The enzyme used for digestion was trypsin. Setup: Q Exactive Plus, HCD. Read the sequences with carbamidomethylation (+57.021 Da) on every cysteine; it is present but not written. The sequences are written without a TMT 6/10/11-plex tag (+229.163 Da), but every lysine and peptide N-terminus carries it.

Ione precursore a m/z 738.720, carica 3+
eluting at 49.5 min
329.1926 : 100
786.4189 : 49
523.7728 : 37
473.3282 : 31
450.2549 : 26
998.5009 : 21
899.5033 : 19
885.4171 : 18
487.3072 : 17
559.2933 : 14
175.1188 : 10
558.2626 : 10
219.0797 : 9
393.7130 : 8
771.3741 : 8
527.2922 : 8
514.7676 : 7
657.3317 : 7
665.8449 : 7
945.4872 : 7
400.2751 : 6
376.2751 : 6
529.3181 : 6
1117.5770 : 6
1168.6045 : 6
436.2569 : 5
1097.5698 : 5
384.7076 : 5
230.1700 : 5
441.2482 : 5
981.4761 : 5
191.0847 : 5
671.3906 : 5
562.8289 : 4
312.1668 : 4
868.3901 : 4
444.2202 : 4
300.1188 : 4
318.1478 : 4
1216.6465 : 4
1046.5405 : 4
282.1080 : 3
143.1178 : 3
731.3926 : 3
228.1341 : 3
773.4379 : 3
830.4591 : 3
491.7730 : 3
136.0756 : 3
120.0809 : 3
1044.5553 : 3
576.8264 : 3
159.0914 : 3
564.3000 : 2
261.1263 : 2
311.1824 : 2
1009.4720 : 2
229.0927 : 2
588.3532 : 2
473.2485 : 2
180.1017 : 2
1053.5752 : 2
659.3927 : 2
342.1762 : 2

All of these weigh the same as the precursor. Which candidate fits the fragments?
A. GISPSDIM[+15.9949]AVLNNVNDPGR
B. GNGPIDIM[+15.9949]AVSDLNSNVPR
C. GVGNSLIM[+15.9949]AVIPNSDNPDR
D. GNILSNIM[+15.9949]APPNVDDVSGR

A
The matched b and y ions number 18 for A, 1 for B, 1 for C and 1 for D.

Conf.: high, 99%
Fragment annotation: 329.1926 (y3); 786.4189 (b6); 998.5009 (y9); 899.5033 (b7); 885.4171 (y8); 487.3072 (b3); 175.1188 (y1); 558.2626 (y5); 219.0797 (internal M[+15.9949]A); 771.3741 (y7); 657.3317 (y6); 400.2751 (b2); 1117.5770 (b9); 1168.6045 (y11); 1097.5698 (y10); 230.1700 (tag ion); 441.2482 (internal VLNN); 981.4761 (y9-NH3); 191.0847 (internal M[+15.9949]A-CO); 671.3906 (b5); 312.1668 (y3-NH3); 868.3901 (y8-NH3); 444.2202 (y4); 300.1188 (internal PSD); 318.1478 (internal M[+15.9949]AV); 1216.6465 (b10); 1046.5405 (b8); 282.1080 (internal PSD-H2O); 228.1341 (internal LN); 261.1263 (internal IM[+15.9949]); 311.1824 (y3-H2O); 229.0927 (internal NN); 1053.5752 (b9-CH4SO); 342.1762 (internal LNN)